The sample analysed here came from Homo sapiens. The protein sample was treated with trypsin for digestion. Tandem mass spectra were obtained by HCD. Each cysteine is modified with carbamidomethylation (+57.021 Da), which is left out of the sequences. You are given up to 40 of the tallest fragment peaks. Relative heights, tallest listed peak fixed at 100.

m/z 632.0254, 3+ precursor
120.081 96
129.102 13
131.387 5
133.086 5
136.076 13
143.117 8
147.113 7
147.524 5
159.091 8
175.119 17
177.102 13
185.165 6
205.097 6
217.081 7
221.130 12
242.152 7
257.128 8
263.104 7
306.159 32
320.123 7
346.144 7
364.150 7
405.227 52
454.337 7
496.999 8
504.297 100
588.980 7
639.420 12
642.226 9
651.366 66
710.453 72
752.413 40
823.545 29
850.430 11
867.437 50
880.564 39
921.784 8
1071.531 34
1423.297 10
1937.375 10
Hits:
#1 KLVINAALGFDTFVVMR, probability 0.99
Modifications: none; Cleavages seen: 12 of 16; Protein: Ubiquitin-like modifier-activating enzyme ATG7 (ATG7, O95352); Protein positions: 493-509; Taxon: Homo sapiens
Fragment ions:
120.081 96 imm F
129.102 13 ?
131.387 5 ?
133.086 5 ?
136.076 13 ?
143.117 8 ?
147.113 7 ?
147.524 5 ?
159.091 8 ?
175.119 17 y1
177.102 13 GF-CO internal
185.165 6 ?
205.097 6 GF internal
217.081 7 DT internal
221.130 12 ?
242.152 7 ALG internal
257.128 8 ?
263.104 7 FD internal
306.159 32 y2
320.123 7 GFD internal
346.144 7 ?
364.150 7 FDT internal
405.227 52 y3
454.337 7 b4
496.999 8 ?
504.297 100 y4
588.980 7 ?
639.420 12 b6
642.226 9 ?
651.366 66 y5
710.453 72 b7
752.413 40 y6
823.545 29 b8
850.430 11 ?
867.437 50 y7
880.564 39 b9
921.784 8 ?
1071.531 34 y9
1423.297 10 ?
1937.375 10 ?